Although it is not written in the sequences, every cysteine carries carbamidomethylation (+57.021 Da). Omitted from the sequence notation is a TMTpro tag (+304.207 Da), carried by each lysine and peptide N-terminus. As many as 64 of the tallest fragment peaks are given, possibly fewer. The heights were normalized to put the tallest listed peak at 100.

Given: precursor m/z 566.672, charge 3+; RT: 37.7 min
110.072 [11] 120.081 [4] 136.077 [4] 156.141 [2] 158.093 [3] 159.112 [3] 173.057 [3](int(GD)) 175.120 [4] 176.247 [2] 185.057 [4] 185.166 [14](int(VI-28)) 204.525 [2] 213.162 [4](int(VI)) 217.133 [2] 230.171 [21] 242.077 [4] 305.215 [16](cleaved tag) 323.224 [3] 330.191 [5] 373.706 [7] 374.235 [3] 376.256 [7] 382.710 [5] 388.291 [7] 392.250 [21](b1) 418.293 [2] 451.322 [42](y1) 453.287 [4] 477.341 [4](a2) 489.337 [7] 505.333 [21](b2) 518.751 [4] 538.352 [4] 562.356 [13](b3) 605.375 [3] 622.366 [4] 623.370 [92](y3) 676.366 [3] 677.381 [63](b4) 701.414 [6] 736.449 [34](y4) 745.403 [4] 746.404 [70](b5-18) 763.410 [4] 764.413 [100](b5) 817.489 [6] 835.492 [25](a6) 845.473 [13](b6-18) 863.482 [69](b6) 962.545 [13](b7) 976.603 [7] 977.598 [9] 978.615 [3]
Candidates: {"SIGDSVVIGDK": "99%"}
Modified residues: only the fixed ones
Calculated mass: 1696.9856 Da
Intensity explained: 78%
Backbone bonds with an ion: 9 of 10
Protein match: Inositol 1,4,5-trisphosphate-gated calcium channel ITPR1 (Itpr1, P11881)
Location: 171-181
Species: Mus musculus
Stretches of unproven order: G9-D10

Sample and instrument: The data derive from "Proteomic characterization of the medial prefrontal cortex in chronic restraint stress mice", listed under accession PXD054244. The sample originates from Mus musculus. The sample: material: medial prefrontal cortex. Digested with trypsin. Instrument of acquisition: Orbitrap Fusion Lumos.